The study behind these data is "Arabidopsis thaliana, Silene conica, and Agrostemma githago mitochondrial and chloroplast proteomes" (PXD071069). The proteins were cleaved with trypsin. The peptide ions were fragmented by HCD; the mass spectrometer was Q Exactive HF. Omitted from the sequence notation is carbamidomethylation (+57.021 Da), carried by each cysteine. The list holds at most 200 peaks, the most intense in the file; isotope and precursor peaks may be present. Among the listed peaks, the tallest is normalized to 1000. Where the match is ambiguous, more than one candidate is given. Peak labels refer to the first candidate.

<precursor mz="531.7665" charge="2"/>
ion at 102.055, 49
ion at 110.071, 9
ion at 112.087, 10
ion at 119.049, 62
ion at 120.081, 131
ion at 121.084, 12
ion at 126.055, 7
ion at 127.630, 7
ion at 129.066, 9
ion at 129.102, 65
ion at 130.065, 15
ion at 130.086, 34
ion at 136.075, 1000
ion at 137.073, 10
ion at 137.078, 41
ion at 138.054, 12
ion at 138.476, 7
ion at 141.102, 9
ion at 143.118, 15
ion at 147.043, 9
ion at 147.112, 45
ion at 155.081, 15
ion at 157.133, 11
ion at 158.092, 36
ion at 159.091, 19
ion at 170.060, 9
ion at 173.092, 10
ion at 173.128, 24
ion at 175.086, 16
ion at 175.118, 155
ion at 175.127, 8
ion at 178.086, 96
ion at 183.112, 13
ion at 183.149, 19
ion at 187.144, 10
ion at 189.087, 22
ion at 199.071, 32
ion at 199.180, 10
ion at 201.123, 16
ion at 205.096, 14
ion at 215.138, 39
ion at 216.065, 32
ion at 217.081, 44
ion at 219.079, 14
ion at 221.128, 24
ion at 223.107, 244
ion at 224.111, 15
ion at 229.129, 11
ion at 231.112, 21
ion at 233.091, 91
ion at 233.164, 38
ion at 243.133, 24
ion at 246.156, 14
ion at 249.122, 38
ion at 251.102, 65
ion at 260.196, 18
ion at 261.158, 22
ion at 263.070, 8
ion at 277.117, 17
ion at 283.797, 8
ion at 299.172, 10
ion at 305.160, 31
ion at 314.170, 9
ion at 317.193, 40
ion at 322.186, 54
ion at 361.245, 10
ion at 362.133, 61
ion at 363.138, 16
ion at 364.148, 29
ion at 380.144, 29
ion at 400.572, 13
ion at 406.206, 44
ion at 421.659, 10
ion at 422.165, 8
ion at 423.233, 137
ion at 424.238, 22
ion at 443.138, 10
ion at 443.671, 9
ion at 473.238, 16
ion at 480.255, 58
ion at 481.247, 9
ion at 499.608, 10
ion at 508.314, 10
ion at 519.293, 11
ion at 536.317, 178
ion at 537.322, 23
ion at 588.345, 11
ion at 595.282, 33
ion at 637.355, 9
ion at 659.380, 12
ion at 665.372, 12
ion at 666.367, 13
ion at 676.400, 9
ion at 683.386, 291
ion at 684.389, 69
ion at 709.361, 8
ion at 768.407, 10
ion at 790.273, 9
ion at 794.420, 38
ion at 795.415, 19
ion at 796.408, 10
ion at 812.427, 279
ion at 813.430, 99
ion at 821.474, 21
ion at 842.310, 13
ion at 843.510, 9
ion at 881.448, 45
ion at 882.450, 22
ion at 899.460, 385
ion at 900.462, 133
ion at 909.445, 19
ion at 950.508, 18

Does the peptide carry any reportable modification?
No modification to report.

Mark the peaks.
y1 +R: 175.12
y2 +F: 322.19
y3 +T: 423.23
y4 +L: 536.32
y5 +F: 683.39
y6 +E: 812.43
y7 +S: 899.46
b2 +YS: 251.10
b3 +E: 380.14
y1-NH3: 158.09
y2-NH3: 305.16
y3-NH3: 406.21
y4-NH3: 519.29
y5-H2O: 665.37
y6-H2O: 794.42
y7-H2O: 881.45
b2-H2O: 233.09
b3-H2O: 362.13
a2: 223.11
int. LT-CO: 187.14
int. SE-CO: 189.09
int. SE-H2O: 199.07
int. LT: 215.14
int. SE: 217.08
int. TF-CO: 221.13
int. TF-H2O: 231.11
int. FL-CO: 233.16
int. TF: 249.12
int. FL: 261.16
int. EF: 277.12
int. SEF: 364.15
imm(E): 102.06
imm(R-NH3): 112.09
imm(F): 120.08
imm(Y): 136.08
imm(F) iso1: 121.08
imm(Y) iso1: 137.08
a2 iso1: 224.11
b3-H2O iso1: 363.14
y3 iso1: 424.24
y4 iso1: 537.32
y5 iso1: 684.39
y6 iso1: 813.43
y7-H2O iso1: 882.45
y7 iso1: 900.46

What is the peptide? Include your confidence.
YSEFLTFR (very high)

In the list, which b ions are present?
b2 and b3.

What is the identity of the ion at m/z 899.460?
The peak at m/z 899.460 is y7: the last 7 residues (SEFLTFR), charge 1+.

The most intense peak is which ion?
The peak at m/z 136.075 is assigned to imm(Y), which represents the immonium ion of tyrosine.

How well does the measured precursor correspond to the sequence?
Calculated m/z: 531.7664; error: +0.2 ppm.